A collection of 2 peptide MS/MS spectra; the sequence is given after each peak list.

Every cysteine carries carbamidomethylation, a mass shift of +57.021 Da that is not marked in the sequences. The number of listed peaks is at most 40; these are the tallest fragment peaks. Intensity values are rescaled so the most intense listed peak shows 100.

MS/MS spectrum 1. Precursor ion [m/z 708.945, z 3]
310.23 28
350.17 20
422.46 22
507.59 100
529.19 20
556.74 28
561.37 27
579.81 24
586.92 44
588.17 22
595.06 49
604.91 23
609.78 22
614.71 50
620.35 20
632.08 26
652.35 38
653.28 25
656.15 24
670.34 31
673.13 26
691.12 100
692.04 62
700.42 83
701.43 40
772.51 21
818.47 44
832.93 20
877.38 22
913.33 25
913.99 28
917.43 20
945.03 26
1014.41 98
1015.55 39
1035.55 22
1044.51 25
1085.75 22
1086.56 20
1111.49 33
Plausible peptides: {"DQEEEMDYAPDDVYDYK": "90%"}
Order not fixed by the main ion series: D1-D7, D11-D15, Y16-K17
Peak annotations: 310.23 = y2, 507.59 = y8++, 604.91 = b10++, 877.38 = b7, 917.43 = y7, 1014.41 = y8, 1015.55 = y8 isotope, 1085.75 = y9, 1111.49 = b9

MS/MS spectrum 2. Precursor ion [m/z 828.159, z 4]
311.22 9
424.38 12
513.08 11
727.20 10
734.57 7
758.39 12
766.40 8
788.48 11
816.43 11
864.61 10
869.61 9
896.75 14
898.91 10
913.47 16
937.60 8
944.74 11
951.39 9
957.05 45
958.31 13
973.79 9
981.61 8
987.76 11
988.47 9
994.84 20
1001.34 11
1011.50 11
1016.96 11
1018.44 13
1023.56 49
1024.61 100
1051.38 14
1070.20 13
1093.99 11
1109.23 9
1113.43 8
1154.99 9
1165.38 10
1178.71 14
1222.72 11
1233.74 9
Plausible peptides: {"IQSLPDLSRLPNVTGSHMHLPFAGDIYSED": "90%"}
Order not fixed by the main ion series: I1-Q2, P5-L10, P11-N12, V13-S16, H17-L20, P21-I26, S28-D30
Peak annotations: 311.22 = b3-H2O, 424.38 = b4-H2O, 513.08 = y4, 816.43 = y14++, 957.05 = y26+++, 981.61 = b27-H2O+++, 987.76 = b27+++, 988.47 = y18++, 994.84 = y27+++, 1023.56 = y28+++, 1093.99 = y20++, 1113.43 = y10

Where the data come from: The sample was taken from Homo sapiens. The sample: strain: HEK293T; material: nucleosome/chromatin fraction; extract: affinity purification. Enzyme used for proteolysis: trypsin. MS2 resolution: low (0.5 m/z tolerance).